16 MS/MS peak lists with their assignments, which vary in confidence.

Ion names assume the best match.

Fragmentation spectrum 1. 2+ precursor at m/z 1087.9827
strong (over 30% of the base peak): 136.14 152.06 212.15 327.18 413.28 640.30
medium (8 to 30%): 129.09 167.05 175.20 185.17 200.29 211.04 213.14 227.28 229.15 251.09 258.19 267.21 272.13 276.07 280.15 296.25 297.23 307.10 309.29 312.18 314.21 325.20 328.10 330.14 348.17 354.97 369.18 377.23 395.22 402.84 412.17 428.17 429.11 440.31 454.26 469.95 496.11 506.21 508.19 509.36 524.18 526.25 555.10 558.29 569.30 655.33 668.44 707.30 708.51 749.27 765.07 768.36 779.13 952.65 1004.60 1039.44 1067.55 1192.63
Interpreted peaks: 276.07 (y(2)); 413.28 (y(3)); 526.25 (y(4)); 655.33 (y(5)); 213.14 (b(2)); 327.18 (b(3)); 440.31 (b(4)); 569.30 (b(5)); 640.30 (b(6)); 129.09 (y(1)-H2O); 258.19 (y(2)-H2O); 395.22 (y(3)-H2O); 509.36 (y(4)-NH3); 185.17 (a(2)); 412.17 (a(4)); 768.36 (y(6) or y(13)++)
Peptide: DPNIEALNGNSS[Phospho]DIEIHEK, 0.60; alternatively DPNIEALNGNS[Phospho]SDIEIHEK, 0.35

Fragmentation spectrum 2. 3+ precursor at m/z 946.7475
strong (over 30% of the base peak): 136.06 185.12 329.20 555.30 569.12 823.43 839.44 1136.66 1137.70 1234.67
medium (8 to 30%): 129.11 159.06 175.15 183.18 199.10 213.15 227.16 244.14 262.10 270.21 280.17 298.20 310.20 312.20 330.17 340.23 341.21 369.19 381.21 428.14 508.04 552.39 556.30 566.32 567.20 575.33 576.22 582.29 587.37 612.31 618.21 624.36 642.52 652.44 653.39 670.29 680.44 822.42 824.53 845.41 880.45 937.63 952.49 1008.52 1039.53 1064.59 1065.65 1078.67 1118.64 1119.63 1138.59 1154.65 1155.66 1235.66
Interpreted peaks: 175.15 (y(1)); 329.20 (y(3)); 555.30 (y(5)); 642.52 (y(6)); 937.63 (y(8)); 1234.67 (y(11)); 822.42 (y(14)++); 1008.52 (y(18)++); 213.15 (b(2)); 310.20 (b(3)); 566.32 (b(5)); 653.39 (b(6)); 823.43 (b(8)); 880.45 (b(9)); 312.20 (y(3)-NH3); 624.36 (y(6)-H2O); 839.44 (y(8)-H3PO4); 952.49 (y(9)-H3PO4); 1039.53 (y(10)-H3PO4); 1136.66 (y(11)-H3PO4); 1064.59 (b(11)-H2O); 185.12 (a(2)); 569.12 (y(11)-H3PO4++ or y(10)++); 556.30 (y(5) isotope); 824.53 (b(8) isotope); 1065.65 (b(11)-H2O isotope); 1235.66 (y(11) isotope)
Peptide: DPPQQSGLGDSLES[Phospho]IPSLS[Phospho]QSPEPGR, 0.50; alternatively DPPQQSGLGDSLES[Phospho]IPSLSQS[Phospho]PEPGR, 0.20; alternatively DPPQQSGLGDS[Phospho]LESIPSLS[Phospho]QSPEPGR, 0.20; alternatively DPPQQSGLGDS[Phospho]LESIPSLSQS[Phospho]PEPGR, 0.05

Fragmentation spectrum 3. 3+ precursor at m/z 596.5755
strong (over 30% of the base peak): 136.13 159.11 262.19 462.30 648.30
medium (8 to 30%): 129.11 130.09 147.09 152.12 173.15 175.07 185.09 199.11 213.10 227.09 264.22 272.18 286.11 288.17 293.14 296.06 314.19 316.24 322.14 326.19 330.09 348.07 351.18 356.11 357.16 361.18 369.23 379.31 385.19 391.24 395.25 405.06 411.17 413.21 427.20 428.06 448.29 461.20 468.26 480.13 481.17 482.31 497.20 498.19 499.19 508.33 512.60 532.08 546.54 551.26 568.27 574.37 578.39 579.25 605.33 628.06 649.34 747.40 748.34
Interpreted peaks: no assignments
Peptide: unidentified

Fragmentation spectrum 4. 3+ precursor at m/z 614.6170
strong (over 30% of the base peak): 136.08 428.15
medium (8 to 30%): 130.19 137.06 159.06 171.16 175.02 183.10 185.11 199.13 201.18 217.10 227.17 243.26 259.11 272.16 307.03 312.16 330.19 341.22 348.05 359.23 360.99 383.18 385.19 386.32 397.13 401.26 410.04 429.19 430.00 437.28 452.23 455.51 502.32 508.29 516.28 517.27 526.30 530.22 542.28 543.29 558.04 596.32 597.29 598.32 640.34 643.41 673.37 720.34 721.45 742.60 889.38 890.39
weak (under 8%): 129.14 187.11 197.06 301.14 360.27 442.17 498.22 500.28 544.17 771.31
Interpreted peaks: 175.02 (y(1)); 359.23 (y(3)); 526.30 (y(4)); 640.34 (y(5)); 771.31 (y(6)); 386.32 (y(6)++); 159.06 (b(2)); 272.16 (b(3)); 401.26 (b(4)); 530.22 (b(5)); 643.41 (b(6)); 341.22 (y(3)-H2O); 542.28 (y(5)-H3PO4); 673.37 (y(6)-H3PO4); 889.38 (y(8)-H3PO4); 383.18 (b(4)-H2O); 428.15 (b(8)++ or y(4)-H3PO4); 360.27 (y(3) isotope); 890.39 (y(8)-H3PO4 isotope)
Peptide: TGLEELVLSEMNS[Phospho]PSR, 0.95; alternatively TGLEELVLSEMNSPS[Phospho]R, 0.05

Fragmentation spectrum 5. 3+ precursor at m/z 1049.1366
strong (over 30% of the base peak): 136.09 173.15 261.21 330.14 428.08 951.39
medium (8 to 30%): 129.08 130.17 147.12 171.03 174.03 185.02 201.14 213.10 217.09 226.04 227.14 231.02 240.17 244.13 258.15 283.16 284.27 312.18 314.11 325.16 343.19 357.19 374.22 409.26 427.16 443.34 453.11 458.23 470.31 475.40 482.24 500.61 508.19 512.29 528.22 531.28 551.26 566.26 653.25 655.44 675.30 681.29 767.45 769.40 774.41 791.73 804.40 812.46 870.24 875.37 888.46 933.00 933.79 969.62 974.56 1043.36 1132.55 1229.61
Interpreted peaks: no assignments
Peptide: unknown

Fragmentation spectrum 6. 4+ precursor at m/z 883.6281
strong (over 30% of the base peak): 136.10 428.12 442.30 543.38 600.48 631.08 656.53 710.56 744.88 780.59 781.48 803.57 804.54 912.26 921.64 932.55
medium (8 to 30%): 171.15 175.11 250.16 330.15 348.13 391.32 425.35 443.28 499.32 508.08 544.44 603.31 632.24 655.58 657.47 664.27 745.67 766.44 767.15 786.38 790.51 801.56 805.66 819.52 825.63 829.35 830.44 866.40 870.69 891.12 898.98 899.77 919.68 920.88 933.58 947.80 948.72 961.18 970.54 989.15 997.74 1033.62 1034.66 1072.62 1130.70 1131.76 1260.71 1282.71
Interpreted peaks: 175.11 (y(1)); 442.30 (y(4)); 543.38 (y(5)); 656.53 (y(6)); 803.57 (y(7)); 932.55 (y(8)); 1033.62 (y(9)); 1130.70 (y(10)); 391.32 (b(3)); 603.31 (b(5)); 819.52 (b(7)); 710.56 (b(12)++); 425.35 (y(4)-NH3); 600.48 (y(11)-H3PO4++); 744.88 (b(13)-H3PO4++); 780.59 (b(14)-H3PO4++); 829.35 (b(14)++ or b(15)-H3PO4++); 443.28 (y(4) isotope); 544.44 (y(5) isotope); 657.47 (y(6) isotope); 804.54 (y(7) isotope); 933.58 (y(8) isotope); 1034.66 (y(9) isotope); 1131.76 (y(10) isotope)
Peptide: FSRPDESSQNRDS[Phospho]APTT[Phospho]PTS[Phospho]PTEFLTPGLR, 0.30; alternatively FSRPDESS[Phospho]QNRDSAPTT[Phospho]PTS[Phospho]PTEFLTPGLR, 0.15; alternatively FSRPDES[Phospho]SQNRDSAPTT[Phospho]PTS[Phospho]PTEFLTPGLR, 0.10; alternatively FSRPDESSQNRDS[Phospho]APT[Phospho]TPTS[Phospho]PTEFLTPGLR, 0.05

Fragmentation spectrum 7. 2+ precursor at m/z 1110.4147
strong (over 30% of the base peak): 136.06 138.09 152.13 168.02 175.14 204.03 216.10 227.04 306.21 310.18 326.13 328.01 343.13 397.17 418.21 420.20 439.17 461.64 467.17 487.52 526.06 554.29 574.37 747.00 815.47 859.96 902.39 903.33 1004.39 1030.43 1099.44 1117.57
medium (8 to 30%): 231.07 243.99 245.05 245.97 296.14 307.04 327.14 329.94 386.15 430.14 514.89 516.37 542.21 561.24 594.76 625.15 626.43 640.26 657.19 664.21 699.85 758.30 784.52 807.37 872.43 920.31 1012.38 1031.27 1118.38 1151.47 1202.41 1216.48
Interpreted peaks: 175.14 (y(1)); 245.97 (y(2)); 343.13 (y(3)); 430.14 (y(4)); 574.37 (y(6)); 758.30 (y(8)-H3PO4); 815.47 (y(9)-H3PO4); 902.39 (y(10)-H3PO4); 1030.43 (y(12)-H3PO4); 1117.57 (y(13)-H3PO4); 1202.41 (b(12)-H2O); 487.52 (y(5) or y(11)-H3PO4++); 903.33 (y(10)-H3PO4 isotope); 1031.27 (y(12)-H3PO4 isotope); 1118.38 (y(13)-H3PO4 isotope)
Peptide: ASQDTEDEESGASGS[Phospho]DSGSPAR, 0.85; alternatively ASQDTEDEESGASGSDS[Phospho]GSPAR, 0.05

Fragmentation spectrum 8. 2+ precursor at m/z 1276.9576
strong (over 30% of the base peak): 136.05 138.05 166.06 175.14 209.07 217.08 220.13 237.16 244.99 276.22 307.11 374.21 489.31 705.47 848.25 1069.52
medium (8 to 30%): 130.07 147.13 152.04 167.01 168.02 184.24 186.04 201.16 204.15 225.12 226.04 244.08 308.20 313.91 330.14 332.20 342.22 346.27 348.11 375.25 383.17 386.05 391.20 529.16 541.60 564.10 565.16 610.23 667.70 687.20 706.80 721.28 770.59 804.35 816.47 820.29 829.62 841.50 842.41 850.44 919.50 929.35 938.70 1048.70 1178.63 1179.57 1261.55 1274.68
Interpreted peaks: 175.14 (y(1)); 276.22 (y(2)); 391.20 (y(3)); 705.47 (y(5)); 820.29 (y(6)); 919.50 (y(7)); 237.16 (b(2)); 610.23 (b(5)); 374.21 (y(3)-NH3); 1178.63 (y(19)-H3PO4++); 209.07 (a(2))
Peptide: VHPFEDS[Phospho]DSS[Phospho]EDEVDWQDTR, 0.35; alternatively VHPFEDSDS[Phospho]S[Phospho]EDEVDWQDTR, 0.30; alternatively VHPFEDS[Phospho]DS[Phospho]SEDEVDWQDTR, 0.30

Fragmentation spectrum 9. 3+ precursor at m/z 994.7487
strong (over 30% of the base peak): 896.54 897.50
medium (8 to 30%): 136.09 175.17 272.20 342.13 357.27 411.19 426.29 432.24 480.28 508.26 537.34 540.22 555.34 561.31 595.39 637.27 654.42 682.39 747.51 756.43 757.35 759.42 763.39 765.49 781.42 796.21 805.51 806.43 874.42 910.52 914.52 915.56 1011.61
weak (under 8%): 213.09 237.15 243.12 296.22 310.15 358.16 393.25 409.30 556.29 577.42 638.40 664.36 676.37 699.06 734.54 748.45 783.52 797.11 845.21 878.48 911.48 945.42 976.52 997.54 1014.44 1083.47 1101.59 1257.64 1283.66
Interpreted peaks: 175.17 (y(1)); 432.24 (y(4)); 561.31 (y(5)); 676.37 (y(6)); 1101.59 (y(19)++); 272.20 (b(3)); 508.26 (b(5)); 595.39 (b(6)); 682.39 (b(7)); 781.42 (b(8)); 910.52 (b(9)); 1011.61 (b(10)); 357.27 (y(3)-H2O); 874.42 (y(8)-H3PO4); 945.42 (y(9)-H3PO4); 765.49 (y(15)-H3PO4++); 577.42 (b(6)-H2O); 664.36 (b(7)-H2O); 763.39 (b(8)-H2O); 654.42 (a(7)); 805.51 (y(7) or y(15)-H2O++); 136.09 (Imm-Y); 358.16 (y(3)-H2O isotope); 911.48 (b(9) isotope)
Peptide: SALVHSSVETYT[Phospho]PPDTSSAS[Phospho]EDEGSLR, 0.35; alternatively SALVHSSVETYTPPDTSS[Phospho]AS[Phospho]EDEGSLR, 0.15; alternatively SALVHSSVETYTPPDTS[Phospho]SAS[Phospho]EDEGSLR, 0.15; alternatively SALVHSSVETYTPPDT[Phospho]SSAS[Phospho]EDEGSLR, 0.15

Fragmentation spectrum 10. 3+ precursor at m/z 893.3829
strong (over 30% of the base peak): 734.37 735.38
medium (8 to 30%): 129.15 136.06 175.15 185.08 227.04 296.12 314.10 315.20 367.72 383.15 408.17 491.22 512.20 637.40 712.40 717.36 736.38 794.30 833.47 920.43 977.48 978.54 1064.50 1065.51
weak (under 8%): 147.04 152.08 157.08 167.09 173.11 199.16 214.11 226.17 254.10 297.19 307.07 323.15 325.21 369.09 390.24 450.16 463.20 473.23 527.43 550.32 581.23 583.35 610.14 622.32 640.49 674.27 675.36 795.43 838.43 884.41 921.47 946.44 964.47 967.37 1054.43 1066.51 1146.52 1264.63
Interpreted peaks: 175.15 (y(1)); 550.32 (y(6)); 637.40 (y(7)); 734.37 (y(8)); 367.72 (y(8)++); 833.47 (y(9)); 920.43 (y(10)); 977.48 (y(11)); 1064.50 (y(12)); 1264.63 (y(14)); 610.14 (b(5)); 157.08 (y(1)-H2O); 214.11 (y(2)-H2O); 717.36 (y(8)-NH3); 167.09 (b(2)-H3PO4); 254.10 (b(3)-H3PO4); 383.15 (b(4)-H3PO4); 512.20 (b(5)-H3PO4); 735.38 (y(8) isotope); 921.47 (y(10) isotope); 978.54 (y(11) isotope); 1065.51 (y(12) isotope)
Peptide: S[Phospho]PSEESTTTTSPESISGSVPSSGSSGR, 0.45; alternatively SPS[Phospho]EESTTTTSPESISGSVPSSGSSGR, 0.30; alternatively SPSEESTTTTS[Phospho]PESISGSVPSSGSSGR, 0.10

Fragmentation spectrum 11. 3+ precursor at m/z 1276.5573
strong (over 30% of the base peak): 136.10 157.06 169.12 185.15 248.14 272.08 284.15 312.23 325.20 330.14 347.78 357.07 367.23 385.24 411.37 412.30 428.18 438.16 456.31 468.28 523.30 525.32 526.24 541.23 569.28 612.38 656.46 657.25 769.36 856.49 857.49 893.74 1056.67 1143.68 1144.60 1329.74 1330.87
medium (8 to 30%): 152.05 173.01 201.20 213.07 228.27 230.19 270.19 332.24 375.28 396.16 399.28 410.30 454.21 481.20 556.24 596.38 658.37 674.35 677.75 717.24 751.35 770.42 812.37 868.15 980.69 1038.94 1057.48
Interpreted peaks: no assignments
Peptide: unassigned

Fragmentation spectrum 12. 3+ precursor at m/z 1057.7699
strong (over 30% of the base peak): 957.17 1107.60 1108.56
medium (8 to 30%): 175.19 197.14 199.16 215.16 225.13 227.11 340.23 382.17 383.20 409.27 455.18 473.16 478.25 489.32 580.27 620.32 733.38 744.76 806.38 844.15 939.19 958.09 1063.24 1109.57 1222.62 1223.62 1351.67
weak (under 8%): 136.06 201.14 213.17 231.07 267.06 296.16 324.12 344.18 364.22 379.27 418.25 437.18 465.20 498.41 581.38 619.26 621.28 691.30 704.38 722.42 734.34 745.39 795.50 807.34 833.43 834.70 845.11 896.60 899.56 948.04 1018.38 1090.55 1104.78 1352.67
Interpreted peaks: 175.19 (y(1)); 418.25 (y(3)); 489.32 (y(4)); 620.32 (y(5)); 733.38 (y(6)); 896.60 (y(7)); 1107.60 (y(9)); 1222.62 (y(10)); 1351.67 (y(11)); 795.50 (y(13)++); 844.15 (y(14)++); 957.17 (y(16)++); 1063.24 (y(18)++); 473.16 (b(4)); 1090.55 (y(9)-NH3); 899.56 (y(15)-H2O++); 948.04 (y(16)-H2O++); 1104.78 (y(19)-H3PO4++); 225.13 (b(2)-H2O); 340.23 (b(3)-H2O); 455.18 (b(4)-H2O); 833.43 (b(14)-H2O++); 215.16 (a(2)); 136.06 (Imm-Y); 621.28 (y(5) isotope); 734.34 (y(6) isotope); 1108.56 (y(9) isotope); 1223.62 (y(10) isotope); 1352.67 (y(11) isotope)
Peptide: ELDDIS[Phospho]LT[Phospho]PDPEPTHEDPNYLMANER, 0.99

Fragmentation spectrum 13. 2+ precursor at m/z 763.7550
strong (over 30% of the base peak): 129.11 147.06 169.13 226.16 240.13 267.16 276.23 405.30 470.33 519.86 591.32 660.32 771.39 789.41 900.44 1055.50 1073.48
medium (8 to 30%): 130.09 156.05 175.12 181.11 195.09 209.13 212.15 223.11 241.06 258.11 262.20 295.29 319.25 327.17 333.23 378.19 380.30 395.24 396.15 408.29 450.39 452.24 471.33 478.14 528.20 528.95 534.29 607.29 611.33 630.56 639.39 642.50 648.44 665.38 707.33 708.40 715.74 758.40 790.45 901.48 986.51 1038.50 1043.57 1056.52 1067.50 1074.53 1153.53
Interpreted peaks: 175.12 (y(1)); 276.23 (y(2)); 405.30 (y(3)); 534.29 (y(4)); 591.32 (y(5)); 758.40 (y(6)); 258.11 (b(2)); 660.32 (y(6)-H3PO4); 789.41 (y(7)-H3PO4); 395.24 (y(7)-H3PO4++); 240.13 (b(2)-H2O); 327.17 (b(3)-H3PO4); 790.45 (y(7)-H3PO4 isotope)
Peptide: EQS[Phospho]SQES[Phospho]GEETR, 0.75; alternatively EQSS[Phospho]QES[Phospho]GEETR, 0.25

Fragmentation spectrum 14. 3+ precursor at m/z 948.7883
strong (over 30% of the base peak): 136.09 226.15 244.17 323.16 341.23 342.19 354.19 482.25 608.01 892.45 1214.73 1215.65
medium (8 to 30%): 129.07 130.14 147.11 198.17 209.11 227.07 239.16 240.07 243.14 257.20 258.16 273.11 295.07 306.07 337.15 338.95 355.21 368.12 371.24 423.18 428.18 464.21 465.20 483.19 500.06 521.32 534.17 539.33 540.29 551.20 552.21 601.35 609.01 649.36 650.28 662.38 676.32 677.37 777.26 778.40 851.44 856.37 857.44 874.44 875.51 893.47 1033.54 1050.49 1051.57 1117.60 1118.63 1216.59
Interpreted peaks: no assignments
Peptide: no peptide assigned

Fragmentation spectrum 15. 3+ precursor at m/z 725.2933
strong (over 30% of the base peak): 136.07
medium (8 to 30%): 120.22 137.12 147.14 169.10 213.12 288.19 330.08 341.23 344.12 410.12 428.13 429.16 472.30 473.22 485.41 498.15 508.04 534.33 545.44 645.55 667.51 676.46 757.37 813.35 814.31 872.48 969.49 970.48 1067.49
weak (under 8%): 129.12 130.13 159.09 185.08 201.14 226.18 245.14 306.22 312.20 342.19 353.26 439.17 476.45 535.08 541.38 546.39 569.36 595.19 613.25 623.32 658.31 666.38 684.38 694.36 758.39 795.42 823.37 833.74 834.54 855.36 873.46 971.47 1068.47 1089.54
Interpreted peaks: 147.14 (y(1)); 472.30 (y(4)); 855.36 (y(7)); 1067.49 (y(9)); 534.33 (y(9)++); 159.09 (b(2)); 439.17 (b(4)); 129.12 (y(1)-H2O); 130.13 (y(1)-NH3); 541.38 (y(5)-H3PO4); 757.37 (y(7)-H3PO4); 872.48 (y(8)-H3PO4); 969.49 (y(9)-H3PO4); 485.41 (y(9)-H3PO4++); 623.32 (y(11)-H2O++); 341.23 (b(4)-H3PO4); 569.36 (b(6)-H3PO4); 684.38 (b(7)-H3PO4); 813.35 (b(8)-H3PO4); 1089.54 (b(10)-H2O); 545.44 (b(10)-H2O++); 814.31 (b(8)-H3PO4 isotope); 1068.47 (y(9) isotope)
Peptide: ASLS[Phospho]PMDEPVPDSES[Phospho]PVEK, 0.85; alternatively ASLS[Phospho]PMDEPVPDS[Phospho]ESPVEK, 0.10

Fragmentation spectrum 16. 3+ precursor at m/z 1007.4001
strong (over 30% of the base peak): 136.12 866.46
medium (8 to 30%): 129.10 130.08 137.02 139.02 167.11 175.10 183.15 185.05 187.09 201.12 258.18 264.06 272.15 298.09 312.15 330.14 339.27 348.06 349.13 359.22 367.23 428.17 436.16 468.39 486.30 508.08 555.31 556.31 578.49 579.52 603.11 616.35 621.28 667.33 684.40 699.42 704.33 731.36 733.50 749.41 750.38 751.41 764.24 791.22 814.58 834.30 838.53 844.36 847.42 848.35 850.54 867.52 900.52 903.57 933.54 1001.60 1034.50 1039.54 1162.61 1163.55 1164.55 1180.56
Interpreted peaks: no assignments
Peptide: none found

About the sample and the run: Taxon: Mus musculus. Instrument of acquisition: Orbitrap Fusion Lumos. MS2 resolution: low (0.5 m/z tolerance).